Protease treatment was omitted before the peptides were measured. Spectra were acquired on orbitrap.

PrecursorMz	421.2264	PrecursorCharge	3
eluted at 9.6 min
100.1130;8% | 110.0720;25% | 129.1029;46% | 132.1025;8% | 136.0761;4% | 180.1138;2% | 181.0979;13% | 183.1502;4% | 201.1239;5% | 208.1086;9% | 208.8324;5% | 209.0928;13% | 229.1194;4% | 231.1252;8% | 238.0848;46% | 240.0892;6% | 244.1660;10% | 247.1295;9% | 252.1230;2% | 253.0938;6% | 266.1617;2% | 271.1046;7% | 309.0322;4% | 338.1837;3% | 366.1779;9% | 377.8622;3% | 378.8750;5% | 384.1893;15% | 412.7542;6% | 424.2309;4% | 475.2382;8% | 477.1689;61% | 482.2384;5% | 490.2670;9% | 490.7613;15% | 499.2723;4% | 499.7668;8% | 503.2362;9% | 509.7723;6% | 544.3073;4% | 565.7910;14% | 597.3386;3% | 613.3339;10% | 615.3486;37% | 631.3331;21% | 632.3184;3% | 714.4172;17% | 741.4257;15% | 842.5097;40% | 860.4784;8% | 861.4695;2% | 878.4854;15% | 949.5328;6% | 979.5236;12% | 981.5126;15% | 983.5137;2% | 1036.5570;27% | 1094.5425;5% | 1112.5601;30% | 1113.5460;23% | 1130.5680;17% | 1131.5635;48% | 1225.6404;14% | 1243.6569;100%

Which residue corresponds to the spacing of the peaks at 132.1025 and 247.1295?
The interval measures 115.0270 and matches aspartate (D), residue mass 115.0269.

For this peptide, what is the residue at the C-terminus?
The residue is leucine or isoleucine (L/I).

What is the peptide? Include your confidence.
1. QPSAHKTKHDL (prob. 0.99)

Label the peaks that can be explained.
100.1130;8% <none> | 110.0720;25% <imm(H)> | 129.1029;46% <none> | 132.1025;8% <y1> | 136.0761;4% <none> | 180.1138;2% <none> | 181.0979;13% <none> | 183.1502;4% <none> | 201.1239;5% <none> | 208.1086;9% <b2-H2O> | 208.8324;5% <none> | 209.0928;13% <b2-NH3> | 229.1194;4% <y2-H2O> | 231.1252;8% <none> | 238.0848;46% <none> | 240.0892;6% <none> | 244.1660;10% <none> | 247.1295;9% <y2> | 252.1230;2% <b5-H2O++> | 253.0938;6% <none> | 266.1617;2% <none> | 271.1046;7% <none> | 309.0322;4% <none> | 338.1837;3% <none> | 366.1779;9% <b4-H2O> | 377.8622;3% <none> | 378.8750;5% <none> | 384.1893;15% <b4> | 412.7542;6% <none> | 424.2309;4% <internal SAHK> | 475.2382;8% <none> | 477.1689;61% <none> | 482.2384;5% <internal TKHD> | 490.2670;9% <none> | 490.7613;15% <none> | 499.2723;4% <b9-H2O++> | 499.7668;8% <b9-NH3++> | 503.2362;9% <b5-H2O> | 509.7723;6% <y9-H2O++> | 544.3073;4% <none> | 565.7910;14% <b10++> | 597.3386;3% <none> | 613.3339;10% <y5> | 615.3486;37% <none> | 631.3331;21% <b6-H2O> | 632.3184;3% <b6-NH3> | 714.4172;17% <none> | 741.4257;15% <y6> | 842.5097;40% <none> | 860.4784;8% <b8-H2O> | 861.4695;2% <b8-NH3> | 878.4854;15% <b8> | 949.5328;6% <y8> | 979.5236;12% <none> | 981.5126;15% <none> | 983.5137;2% <none> | 1036.5570;27% <y9> | 1094.5425;5% <none> | 1112.5601;30% <b10-H2O> | 1113.5460;23% <b10-NH3> | 1130.5680;17% <b10> | 1131.5635;48% <none> | 1225.6404;14% <none> | 1243.6569;100% <none>

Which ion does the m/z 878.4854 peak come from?
It is b8 at m/z 878.4854: the first 8 residues (QPSAHKTK), charge 1+.